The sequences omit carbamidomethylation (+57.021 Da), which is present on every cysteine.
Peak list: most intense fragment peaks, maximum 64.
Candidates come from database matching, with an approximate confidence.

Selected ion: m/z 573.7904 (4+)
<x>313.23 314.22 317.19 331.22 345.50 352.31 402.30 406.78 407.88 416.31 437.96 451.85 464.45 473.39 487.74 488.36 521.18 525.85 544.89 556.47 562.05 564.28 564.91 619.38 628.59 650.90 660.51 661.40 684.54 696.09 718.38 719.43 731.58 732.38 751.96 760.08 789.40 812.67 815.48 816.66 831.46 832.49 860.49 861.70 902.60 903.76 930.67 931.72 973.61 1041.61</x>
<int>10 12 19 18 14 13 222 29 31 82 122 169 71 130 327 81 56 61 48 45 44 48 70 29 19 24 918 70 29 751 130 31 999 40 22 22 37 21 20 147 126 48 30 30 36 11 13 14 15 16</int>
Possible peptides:
* YHNVFGIAAYDNDPLREGIK | confident
Molecular formula: C104H154N28O31; Precursor error: -0.4 ppm; Backbone bonds with an ion: 7 of 19; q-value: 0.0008; Stretches of unproven order: Y1-F5, Y10-D13, L15-K20
Matched peaks: y7 = 812.67; y7^2+ = 406.78; y11^2+ = 660.51; y12^2+ = 696.09; y13^2+ = 731.58; y13^3+ = 488.36; y15^2+ = 816.66; b6 = 718.38; b7 = 831.46; b7^2+ = 416.31; b8 = 902.60; b8^2+ = 451.85; b9^2+ = 487.74; b14^2+ = 789.40; b6 13C = 719.43; b7 13C = 832.49; b8 13C = 903.76

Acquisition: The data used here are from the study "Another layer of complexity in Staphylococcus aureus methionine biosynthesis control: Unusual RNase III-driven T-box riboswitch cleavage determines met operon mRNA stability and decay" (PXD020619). Sample species: Staphylococcus aureus subsp. aureus str. Newman. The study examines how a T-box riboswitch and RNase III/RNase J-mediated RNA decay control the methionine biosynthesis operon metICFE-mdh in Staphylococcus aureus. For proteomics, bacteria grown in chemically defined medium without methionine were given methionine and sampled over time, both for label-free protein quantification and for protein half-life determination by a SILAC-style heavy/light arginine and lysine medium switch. Recorded for this sample: strain: Newman; material: cells; medium: chemically defined medium without methionine; treatment: methionine addition after methionine deprivation; dose: 10 mM methionine. Proteins were cut into peptides with trypsin. Low-resolution MS/MS; allow 0.5 m/z on fragment masses.